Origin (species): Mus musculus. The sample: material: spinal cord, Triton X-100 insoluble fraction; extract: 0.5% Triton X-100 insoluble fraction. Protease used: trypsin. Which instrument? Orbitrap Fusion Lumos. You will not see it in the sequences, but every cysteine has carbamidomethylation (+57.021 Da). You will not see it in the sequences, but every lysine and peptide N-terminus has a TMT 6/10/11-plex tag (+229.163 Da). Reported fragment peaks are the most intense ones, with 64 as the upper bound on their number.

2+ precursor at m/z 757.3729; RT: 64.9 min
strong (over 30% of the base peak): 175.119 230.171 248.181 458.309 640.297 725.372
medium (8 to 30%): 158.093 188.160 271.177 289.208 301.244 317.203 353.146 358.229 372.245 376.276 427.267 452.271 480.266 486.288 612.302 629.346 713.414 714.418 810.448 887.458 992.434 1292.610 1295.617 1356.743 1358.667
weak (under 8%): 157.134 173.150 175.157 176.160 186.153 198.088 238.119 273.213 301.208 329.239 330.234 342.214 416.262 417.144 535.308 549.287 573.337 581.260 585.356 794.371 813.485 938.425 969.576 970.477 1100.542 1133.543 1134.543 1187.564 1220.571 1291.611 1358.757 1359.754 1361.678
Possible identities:
1. SYCPGM[+15.9949]DVALR	0.70
2. SYCP[+15.9949]GMDVALR	0.25
The doubt is over which residue is modified.
Protein match: Sodium/potassium-transporting ATPase subunit alpha-3 (Atp1a3, Q6PIC6)
Location: 959-969
Taxon: Mus musculus
Neutral mass: 1512.731 Da
Assignments under the best match:
m/z 158.093: y1-17
m/z 175.119: y1
m/z 230.171: whole tag
m/z 271.177: y2-17
m/z 289.208: a1
m/z 317.203: b1
m/z 342.214: y3-17
m/z 417.144: int PGM[+15.9949]D
m/z 452.271: a2
m/z 458.309: y4
m/z 480.266: b2
m/z 573.337: y5
m/z 612.302: a3
m/z 640.297: b3
m/z 725.372: precursor-64(2+)
m/z 794.371: b5
m/z 810.448: y8-64
m/z 970.477: y9-64
m/z 992.434: b7-64
m/z 1133.543: y10-64
m/z 1134.543: y10-64 iso1